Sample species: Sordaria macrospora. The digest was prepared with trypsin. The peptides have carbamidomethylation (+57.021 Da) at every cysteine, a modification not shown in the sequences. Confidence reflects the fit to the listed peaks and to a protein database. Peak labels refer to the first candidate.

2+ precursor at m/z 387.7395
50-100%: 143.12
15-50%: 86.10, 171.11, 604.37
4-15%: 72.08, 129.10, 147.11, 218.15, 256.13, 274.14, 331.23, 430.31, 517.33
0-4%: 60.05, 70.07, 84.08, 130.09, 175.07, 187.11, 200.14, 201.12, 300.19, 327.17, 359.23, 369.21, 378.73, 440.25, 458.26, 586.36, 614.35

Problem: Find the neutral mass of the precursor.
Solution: 773.464 Da, obtained as 2 × (m/z − 1.00728).

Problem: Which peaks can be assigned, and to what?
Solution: a2 at 143.12, imm L/I at 86.10, y6 at 604.37, b2 at 171.11, y2 at 218.15, internal-SSV-H2O at 256.13, y3 at 331.23, internal-SSV at 274.14, y1 at 147.11, y1-H2O at 129.10, y4 at 430.31, y5 at 517.33, imm V at 72.08, y1-NH3 at 130.09, imm K-NH3 at 84.08, y2-H2O at 200.14, b4-H2O at 327.17, prec-H2O(2+) at 378.73, y2-NH3 at 201.12, internal-SS at 175.07, y7(2+) at 359.23, internal-SVL at 300.19, imm S at 60.05, y6-H2O at 586.36, internal-SV at 187.11

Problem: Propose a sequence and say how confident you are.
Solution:
* GLSSVLAK: 99%

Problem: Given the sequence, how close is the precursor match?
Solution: Since the calculated m/z is 387.7396, the error works out to -0.3 ppm.

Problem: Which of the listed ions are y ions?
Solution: y1, y2, y3, y4, y5, y6 and y7.

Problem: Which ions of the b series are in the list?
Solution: b2.

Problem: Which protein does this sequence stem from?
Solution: acetyl-CoA C-acyltransferase (SMACR_03278, A0A8S9A3N4), residues 7 to 14.